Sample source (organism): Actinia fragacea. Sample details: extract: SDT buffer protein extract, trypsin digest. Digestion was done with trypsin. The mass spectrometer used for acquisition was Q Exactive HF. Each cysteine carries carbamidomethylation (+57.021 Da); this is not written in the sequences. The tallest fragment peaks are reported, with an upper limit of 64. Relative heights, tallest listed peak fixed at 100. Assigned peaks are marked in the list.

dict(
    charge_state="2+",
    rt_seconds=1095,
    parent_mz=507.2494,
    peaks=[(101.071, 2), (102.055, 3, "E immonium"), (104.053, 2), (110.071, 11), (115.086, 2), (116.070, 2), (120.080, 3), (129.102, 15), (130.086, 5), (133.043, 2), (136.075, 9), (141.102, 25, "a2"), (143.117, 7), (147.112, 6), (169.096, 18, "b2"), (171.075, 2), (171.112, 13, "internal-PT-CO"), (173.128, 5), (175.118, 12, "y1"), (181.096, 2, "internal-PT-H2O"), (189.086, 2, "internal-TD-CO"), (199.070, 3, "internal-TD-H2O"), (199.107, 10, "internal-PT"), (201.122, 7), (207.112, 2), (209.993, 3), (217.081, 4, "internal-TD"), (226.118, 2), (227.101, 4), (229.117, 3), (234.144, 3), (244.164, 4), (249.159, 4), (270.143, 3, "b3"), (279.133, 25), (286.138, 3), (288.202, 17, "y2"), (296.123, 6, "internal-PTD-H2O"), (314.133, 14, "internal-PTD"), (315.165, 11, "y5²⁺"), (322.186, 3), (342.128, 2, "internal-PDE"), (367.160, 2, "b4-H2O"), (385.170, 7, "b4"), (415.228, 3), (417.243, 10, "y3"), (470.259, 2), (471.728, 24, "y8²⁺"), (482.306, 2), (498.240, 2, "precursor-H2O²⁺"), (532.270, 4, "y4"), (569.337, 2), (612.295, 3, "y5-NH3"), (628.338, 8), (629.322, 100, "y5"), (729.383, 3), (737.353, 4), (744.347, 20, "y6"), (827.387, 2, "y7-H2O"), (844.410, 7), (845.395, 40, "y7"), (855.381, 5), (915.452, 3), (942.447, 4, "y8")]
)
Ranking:
  APTDPDEIR (high)
PTMs: none; Calculated monoisotopic mass: 1012.4825 Da; Bond coverage: 8 of 8; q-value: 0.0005; Protein: Stress-induced-phosphoprotein 1 (LOC116296946, A0A6P8I070); Position in protein: 487-495; Measured neutral mass: 1012.484 Da